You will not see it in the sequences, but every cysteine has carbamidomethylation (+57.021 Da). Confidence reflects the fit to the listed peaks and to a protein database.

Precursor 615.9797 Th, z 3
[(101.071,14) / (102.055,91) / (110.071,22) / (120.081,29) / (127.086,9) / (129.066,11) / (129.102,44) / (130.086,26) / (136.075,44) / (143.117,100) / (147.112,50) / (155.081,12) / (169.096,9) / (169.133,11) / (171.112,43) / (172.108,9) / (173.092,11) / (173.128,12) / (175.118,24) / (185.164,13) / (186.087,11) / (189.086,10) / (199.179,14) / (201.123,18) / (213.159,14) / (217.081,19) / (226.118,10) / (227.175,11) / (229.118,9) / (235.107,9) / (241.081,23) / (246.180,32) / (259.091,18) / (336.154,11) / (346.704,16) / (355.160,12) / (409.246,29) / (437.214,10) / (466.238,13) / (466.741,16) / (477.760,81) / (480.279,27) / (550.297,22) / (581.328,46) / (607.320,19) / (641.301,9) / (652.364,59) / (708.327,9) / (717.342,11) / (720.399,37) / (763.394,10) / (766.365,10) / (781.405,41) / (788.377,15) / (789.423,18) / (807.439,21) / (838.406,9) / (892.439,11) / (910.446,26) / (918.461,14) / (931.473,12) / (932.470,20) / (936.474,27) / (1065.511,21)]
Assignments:
- E immonium, 102.055
- H immonium, 110.071
- y1-H2O, 129.102
- y1-NH3, 130.086
- Y immonium, 136.075
- a2, 143.117
- y1, 147.112
- int(AT-H2O), 155.081
- b2, 171.112
- int(AT), 173.092
- int(LS-CO), 173.128
- int(SE-CO), 189.086
- int(LL-CO), 199.179
- int(LS), 201.123
- int(SE), 217.081
- int(LL), 227.175
- int(AY), 235.107
- int(EE-H2O), 241.081
- y2, 246.180
- int(EE), 259.091
- int(TAY), 336.154
- y3, 409.246
- int(LEHG), 437.214
- y4, 480.279
- b5, 550.297
- y5, 581.328
- b6, 607.320
- y6, 652.364
- y13++, 717.342
- b7, 720.399
- y7-H2O, 763.394
- y7, 781.405
- b8-H2O, 789.423
- b8, 807.439
- y15++, 838.406
- y8-H2O, 892.439
- y8, 910.446
- b9-H2O, 918.461
- b9, 936.474
- b10, 1065.511
Peptide: GLLEHGLSEEEATAYVK
Confidence: very high
Other candidates: none
Elemental formula: C81H128N20O29 | Calculated mass: 1844.9156 Da | Precursor mass error: +0.9 ppm | Explained intensity: 74% | Backbone bonds with an ion: 14 of 16 | Organism: Marchantia polymorpha | Measured neutral mass: 1844.917 Da

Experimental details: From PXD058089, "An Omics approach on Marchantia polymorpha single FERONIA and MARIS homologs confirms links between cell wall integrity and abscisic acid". Sample species: Marchantia polymorpha. Thalli with rhizoids ground, urea/DTT extraction, chloroform-methanol precipitation, trypsin digest; pooled library SCX StageTip fractionation; EASY-nLC 1200 C18 nanoLC, Q Exactive Plus, data-dependent Top15 HCD. Sample details: run type: fraction series; material: thallus with rhizoids; pooled conditions: Tak-1, Tak-2, Mpfer-1, Mpmri-1; extract: strong cation exchange fractionation; fraction: SCX fraction 8. The enzyme used for digestion was trypsin. Instrument used: Q Exactive Plus. Fragmentation used: HCD.